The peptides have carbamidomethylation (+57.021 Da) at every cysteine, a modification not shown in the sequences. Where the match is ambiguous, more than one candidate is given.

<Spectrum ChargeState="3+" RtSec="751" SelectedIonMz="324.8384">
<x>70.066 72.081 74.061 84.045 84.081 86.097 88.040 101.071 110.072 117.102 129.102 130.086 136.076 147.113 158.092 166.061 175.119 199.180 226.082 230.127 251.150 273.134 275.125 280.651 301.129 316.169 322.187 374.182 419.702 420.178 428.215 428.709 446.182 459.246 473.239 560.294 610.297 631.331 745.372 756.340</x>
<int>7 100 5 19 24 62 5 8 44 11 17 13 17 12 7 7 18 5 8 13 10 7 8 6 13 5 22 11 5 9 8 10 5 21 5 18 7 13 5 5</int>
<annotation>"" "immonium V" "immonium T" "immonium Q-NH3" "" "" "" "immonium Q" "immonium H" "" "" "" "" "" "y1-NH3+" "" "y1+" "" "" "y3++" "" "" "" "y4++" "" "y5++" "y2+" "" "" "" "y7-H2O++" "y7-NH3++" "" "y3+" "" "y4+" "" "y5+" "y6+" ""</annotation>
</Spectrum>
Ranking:
1. VQNATHFR: very strong
Modifications: none
Chemical formula: C42H65N15O12
Calculated monoisotopic mass: 971.4937 Da
Precursor error: -0.4 ppm
Share of listed intensity explained: 54%
Bond coverage: 6 of 7
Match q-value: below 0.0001
Neutral mass: 971.493 Da
Order not shown by the fragments: V1-Q2

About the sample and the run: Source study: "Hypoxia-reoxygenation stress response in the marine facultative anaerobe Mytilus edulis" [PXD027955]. This one is from Mytilus edulis. Protease: trypsin. Instrument for these spectra: Q Exactive.